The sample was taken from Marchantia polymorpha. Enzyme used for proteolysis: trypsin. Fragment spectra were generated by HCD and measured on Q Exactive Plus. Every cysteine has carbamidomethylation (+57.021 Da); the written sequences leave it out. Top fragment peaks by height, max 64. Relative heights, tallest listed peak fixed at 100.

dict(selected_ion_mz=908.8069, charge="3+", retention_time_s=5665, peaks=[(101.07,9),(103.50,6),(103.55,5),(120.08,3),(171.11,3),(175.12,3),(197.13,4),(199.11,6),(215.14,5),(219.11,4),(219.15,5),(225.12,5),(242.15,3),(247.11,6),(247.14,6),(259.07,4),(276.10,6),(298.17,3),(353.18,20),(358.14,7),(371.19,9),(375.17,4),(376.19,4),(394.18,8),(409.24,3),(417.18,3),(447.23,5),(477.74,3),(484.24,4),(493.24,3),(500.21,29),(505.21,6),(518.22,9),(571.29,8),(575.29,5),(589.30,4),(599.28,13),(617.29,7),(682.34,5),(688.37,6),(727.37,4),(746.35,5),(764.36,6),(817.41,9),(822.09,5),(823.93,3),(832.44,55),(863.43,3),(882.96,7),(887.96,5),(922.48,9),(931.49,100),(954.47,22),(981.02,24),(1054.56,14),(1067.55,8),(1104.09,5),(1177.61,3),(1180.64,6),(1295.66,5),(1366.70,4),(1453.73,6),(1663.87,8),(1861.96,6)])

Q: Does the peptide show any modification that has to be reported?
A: Yes, specifically oxidation on M4.

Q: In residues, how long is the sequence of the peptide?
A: It contains 24 residues.

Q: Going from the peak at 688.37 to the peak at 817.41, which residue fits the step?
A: Measured gap 129.04 versus residue mass 129.04: a match to glutamate (E).

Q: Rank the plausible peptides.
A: ELQM[Oxidation]VFVPTPLSADLIHELQASNR (0.99)

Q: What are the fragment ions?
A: 101.07 -> immonium Q, 120.08 -> immonium F, 171.11 -> PT-CO internal, 175.12 -> y1, 197.13 -> VP internal, 199.11 -> PT internal, 215.14 -> a2, 219.11 -> M[Oxidation]V-CO internal, 219.15 -> VF-CO internal, 225.12 -> b2-H2O, 242.15 -> LQ internal, 247.11 -> M[Oxidation]V internal, 247.14 -> VF internal, 276.10 -> QM[Oxidation] internal, 298.17 -> VPT internal, 353.18 -> b3-H2O, 371.19 -> b3, 375.17 -> QM[Oxidation]V internal, 376.19 -> y3, 394.18 -> M[Oxidation]VF internal, 409.24 -> PTPL internal, 447.23 -> y4, 477.74 -> y8(2+), 484.24 -> PLSAD internal, 493.24 -> M[Oxidation]VFV internal, 500.21 -> b4-H2O, 518.22 -> b4, 575.29 -> y5, 589.30 -> a5, 599.28 -> b5-H2O, 617.29 -> b5, 688.37 -> y6, 727.37 -> y13(2+), 746.35 -> b6-H2O, 764.36 -> b6, 817.41 -> y7, 823.93 -> y15-NH3(2+), 832.44 -> y15(2+), 863.43 -> b7, 882.96 -> y16(2+), 922.48 -> y17-H2O(2+), 931.49 -> y17(2+), 954.47 -> y8, 981.02 -> y18(2+), 1054.56 -> y19(2+), 1067.55 -> y9, 1104.09 -> y20(2+), 1177.61 -> y21(2+), 1180.64 -> y10, 1295.66 -> y11, 1366.70 -> y12, 1453.73 -> y13, 1663.87 -> y15, 1861.96 -> y17

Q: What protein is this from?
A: protein-disulfide reductase (Mp_3g20240, A0AAF6B2V3), residues 77 to 100; it is shared, with other genes numbering 1.

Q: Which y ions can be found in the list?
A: y1, y3, y4, y5, y6, y7, y8, y9, y10, y11, y12, y13, y15, y16, y17, y18, y19, y20 and y21.